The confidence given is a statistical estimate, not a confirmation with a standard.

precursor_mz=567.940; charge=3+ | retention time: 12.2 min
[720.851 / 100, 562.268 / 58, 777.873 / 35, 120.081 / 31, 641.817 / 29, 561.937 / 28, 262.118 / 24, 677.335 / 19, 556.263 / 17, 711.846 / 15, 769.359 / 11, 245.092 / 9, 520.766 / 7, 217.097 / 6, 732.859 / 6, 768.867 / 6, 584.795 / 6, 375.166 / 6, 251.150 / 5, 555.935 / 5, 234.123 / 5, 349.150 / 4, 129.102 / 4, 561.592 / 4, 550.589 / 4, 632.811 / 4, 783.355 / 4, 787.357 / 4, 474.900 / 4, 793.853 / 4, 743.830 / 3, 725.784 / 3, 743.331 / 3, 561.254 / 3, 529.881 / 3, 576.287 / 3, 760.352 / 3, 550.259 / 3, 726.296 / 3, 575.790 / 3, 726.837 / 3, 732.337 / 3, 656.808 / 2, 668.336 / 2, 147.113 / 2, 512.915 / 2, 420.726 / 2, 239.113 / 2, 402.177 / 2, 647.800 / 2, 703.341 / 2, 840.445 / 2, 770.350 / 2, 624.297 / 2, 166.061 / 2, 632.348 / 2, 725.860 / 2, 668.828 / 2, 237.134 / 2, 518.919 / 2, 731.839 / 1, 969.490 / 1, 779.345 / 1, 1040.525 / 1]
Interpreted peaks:
720.851 → y13^2
562.268 → precursor-NH3^3
777.873 → y14^2
120.081 → imm F
641.817 → y11^2
561.937 → precursor-H2O^3
262.118 → b2
677.335 → y12^2
711.846 → y13-H2O^2
245.092 → b2-NH3
520.766 → y9^2
768.867 → y14-H2O^2
584.795 → y10^2
234.123 → a2
349.150 → b3
129.102 → y1-H2O
632.811 → y11-H2O^2
576.287 → y10-NH3^2
575.790 → y10-H2O^2
668.336 → y12-H2O^2
147.113 → y1
420.726 → y7^2
402.177 → b4-H2O
840.445 → y7
632.348 → y5
668.828 → y12-NH3^2
518.919 → y14^3
969.490 → y8
1040.525 → y9
Peptide matches:
* FNSANQAEAHYKGHK [near certain, 99%]
Modified residues: none
Formula: C74H108N24O23
Monoisotopic mass: 1700.8019 Da
Intensity explained: 75%
Neutral mass: 1700.798 Da
Stretches of unproven order: A9-H10, Y11-H14

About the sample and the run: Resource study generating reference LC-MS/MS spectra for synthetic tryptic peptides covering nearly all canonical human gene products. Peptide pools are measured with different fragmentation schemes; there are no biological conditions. The sample: run type: standard. The experiment used HCD for fragmentation. These are synthetic peptides, not a digest.